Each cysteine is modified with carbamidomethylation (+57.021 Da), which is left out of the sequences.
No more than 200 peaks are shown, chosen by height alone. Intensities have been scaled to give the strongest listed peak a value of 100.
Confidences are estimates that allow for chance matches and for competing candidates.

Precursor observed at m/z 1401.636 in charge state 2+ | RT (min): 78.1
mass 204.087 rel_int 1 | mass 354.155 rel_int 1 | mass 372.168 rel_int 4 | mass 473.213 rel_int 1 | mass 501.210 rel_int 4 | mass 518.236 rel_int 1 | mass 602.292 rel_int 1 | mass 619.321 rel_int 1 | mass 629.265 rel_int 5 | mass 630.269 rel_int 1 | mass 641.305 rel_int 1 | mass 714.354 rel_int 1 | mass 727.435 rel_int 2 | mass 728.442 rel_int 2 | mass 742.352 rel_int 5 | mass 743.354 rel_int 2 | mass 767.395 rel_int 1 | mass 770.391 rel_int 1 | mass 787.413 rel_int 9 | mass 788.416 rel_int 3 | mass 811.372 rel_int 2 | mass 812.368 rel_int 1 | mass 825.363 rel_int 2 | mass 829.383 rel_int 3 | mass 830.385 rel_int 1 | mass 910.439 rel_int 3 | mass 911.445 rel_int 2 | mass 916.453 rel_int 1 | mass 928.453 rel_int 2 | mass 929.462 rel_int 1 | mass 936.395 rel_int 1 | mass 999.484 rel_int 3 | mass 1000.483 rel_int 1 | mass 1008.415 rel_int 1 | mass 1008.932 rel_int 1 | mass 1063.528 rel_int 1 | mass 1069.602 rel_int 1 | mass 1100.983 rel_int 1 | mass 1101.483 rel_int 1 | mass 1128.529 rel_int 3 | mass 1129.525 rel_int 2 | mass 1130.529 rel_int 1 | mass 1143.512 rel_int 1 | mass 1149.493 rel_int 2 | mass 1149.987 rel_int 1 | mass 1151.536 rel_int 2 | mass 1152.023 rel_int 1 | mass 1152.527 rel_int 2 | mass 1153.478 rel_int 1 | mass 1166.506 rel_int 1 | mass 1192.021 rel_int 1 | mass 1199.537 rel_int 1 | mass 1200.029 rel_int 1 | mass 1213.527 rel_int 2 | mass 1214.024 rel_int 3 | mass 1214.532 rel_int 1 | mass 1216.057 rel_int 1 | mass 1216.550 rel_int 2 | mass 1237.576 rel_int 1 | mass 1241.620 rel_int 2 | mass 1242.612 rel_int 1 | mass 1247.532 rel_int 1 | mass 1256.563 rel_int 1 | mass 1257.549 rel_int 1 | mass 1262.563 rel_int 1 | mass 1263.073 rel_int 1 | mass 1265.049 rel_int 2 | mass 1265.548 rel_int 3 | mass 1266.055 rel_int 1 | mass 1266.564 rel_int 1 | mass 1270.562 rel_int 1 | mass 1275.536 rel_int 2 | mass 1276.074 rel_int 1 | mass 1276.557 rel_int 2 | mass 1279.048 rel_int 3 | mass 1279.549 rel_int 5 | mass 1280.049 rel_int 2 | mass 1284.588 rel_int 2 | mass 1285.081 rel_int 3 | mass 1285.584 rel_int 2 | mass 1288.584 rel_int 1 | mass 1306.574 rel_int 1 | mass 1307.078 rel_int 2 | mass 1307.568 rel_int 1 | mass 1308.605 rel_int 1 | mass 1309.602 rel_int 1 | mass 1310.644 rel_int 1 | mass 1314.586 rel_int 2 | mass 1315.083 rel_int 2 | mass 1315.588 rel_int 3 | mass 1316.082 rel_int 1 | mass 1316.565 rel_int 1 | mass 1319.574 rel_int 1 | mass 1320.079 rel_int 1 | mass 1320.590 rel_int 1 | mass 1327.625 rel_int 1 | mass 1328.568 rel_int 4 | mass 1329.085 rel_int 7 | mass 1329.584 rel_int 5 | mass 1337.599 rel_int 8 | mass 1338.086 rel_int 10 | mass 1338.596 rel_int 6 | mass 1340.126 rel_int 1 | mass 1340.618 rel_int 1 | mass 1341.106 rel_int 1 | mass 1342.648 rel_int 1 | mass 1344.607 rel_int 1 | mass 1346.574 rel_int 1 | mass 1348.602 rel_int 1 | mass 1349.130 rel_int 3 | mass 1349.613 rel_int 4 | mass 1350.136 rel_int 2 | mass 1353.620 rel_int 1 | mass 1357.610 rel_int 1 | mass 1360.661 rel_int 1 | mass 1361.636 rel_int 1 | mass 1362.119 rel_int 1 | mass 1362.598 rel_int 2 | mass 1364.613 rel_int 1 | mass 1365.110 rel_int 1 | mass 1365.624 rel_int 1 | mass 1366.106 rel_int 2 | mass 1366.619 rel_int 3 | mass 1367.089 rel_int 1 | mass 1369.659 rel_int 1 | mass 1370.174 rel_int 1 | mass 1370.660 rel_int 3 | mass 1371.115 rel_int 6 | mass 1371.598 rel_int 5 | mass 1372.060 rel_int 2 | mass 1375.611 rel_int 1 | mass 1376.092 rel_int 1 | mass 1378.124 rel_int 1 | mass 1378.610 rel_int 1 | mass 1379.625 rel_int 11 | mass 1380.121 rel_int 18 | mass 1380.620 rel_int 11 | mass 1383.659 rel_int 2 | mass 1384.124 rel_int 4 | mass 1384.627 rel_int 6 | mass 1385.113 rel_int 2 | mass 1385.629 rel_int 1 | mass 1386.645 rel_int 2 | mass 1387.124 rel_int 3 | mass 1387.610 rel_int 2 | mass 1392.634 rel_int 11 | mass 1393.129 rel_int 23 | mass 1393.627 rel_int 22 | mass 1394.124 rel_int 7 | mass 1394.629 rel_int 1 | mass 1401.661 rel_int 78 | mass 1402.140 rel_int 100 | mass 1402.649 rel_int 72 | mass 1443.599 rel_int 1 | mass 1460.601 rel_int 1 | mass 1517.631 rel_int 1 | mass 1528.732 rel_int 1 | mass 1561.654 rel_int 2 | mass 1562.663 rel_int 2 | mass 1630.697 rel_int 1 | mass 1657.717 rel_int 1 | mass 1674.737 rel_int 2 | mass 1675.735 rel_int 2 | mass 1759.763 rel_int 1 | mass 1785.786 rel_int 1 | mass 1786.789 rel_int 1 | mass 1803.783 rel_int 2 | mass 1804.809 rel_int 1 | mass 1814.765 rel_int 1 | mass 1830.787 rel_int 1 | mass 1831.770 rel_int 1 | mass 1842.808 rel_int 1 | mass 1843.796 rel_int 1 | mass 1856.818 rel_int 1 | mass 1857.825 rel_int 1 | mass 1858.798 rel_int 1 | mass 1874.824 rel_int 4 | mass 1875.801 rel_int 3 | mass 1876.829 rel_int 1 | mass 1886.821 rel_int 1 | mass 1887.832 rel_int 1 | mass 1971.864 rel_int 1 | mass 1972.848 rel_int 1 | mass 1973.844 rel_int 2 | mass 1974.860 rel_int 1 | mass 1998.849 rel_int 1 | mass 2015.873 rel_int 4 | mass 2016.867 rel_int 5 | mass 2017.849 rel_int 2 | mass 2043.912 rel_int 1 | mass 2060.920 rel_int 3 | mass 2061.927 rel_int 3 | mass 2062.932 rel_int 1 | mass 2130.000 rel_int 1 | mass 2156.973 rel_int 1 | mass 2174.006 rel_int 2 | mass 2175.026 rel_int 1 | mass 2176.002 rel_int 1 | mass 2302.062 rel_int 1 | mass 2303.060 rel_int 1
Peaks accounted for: 354.155 is b3-18 | 372.168 is b3 | 473.213 is a4 | 501.210 is b4 | 602.292 is y5-17 | 619.321 is y5 | 629.265 is b5 | 630.269 is b5 isotope | 641.305 is int PANQMV | 714.354 is a6 | 742.352 is b6 | 743.354 is b6 isotope | 770.391 is y7-17 | 787.413 is y7 | 788.416 is y7 isotope | 916.453 is y8 | 1008.415 is b17^2 | 1063.528 is y9 | 1149.493 is b20^2 | 1149.987 is b20^2 isotope | 1151.536 is y20^2 | 1213.527 is b21^2 | 1214.024 is b21^2 isotope | 1214.532 is b21^2 2nd isotope | 1216.057 is y21^2 | 1216.550 is y21^2 isotope | 1276.074 is y22-17^2 | 1276.557 is b11-17 | 1279.048 is b22^2 | 1279.549 is b22^2 isotope | 1280.049 is b22^2 2nd isotope | 1284.588 is y22^2 | 1285.081 is y22^2 isotope | 1285.584 is y22^2 2nd isotope | 1319.574 is b23-18^2 | 1320.079 is b23-18^2 isotope | 1320.590 is b23-18^2 2nd isotope | 1328.568 is b23^2 | 1357.610 is y23-17^2 | 1366.106 is y23^2 | 1366.619 is y23^2 isotope | 1392.634 is precursor-18^2 | 1393.129 is precursor-17^2 | 1393.627 is precursor-17^2 isotope | 1394.124 is precursor-17^2 2nd isotope | 1394.629 is precursor-17^2 3rd isotope | 1842.808 is y16-18 | 1843.796 is y16-18 isotope | 1886.821 is b16 | 1887.832 is b16 isotope | 1998.849 is b17-17 | 2015.873 is b17 | 2016.867 is b17 isotope | 2043.912 is y18-17 | 2060.920 is y18 | 2061.927 is y18 isotope | 2062.932 is y18 2nd isotope | 2156.973 is y19-17 | 2174.006 is y19 | 2175.026 is y19 isotope | 2302.062 is y20 | 2303.060 is y20 isotope
Shortlist:
#1 AYHEQLTVAEITNACFEPANQMVK with a calcium ion in place of two protons (+37.947 Da) (unlocalised) | fairly high, 90%
From protein: Tubulin alpha-1C chain (TUBA1C, Q9BQE3)
Location: 281-304
Taxon: Homo sapiens

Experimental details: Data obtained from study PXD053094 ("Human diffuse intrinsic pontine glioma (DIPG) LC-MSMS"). The origin of the sample is Homo sapiens. Experimental condition: material: anti-Flag immunoprecipitate from whole-cell lysate; extract: Flag affinity pull-down, SDS-PAGE gel bands. The proteins were cleaved with trypsin. Fragmentation: HCD; instrument: Q Exactive HF.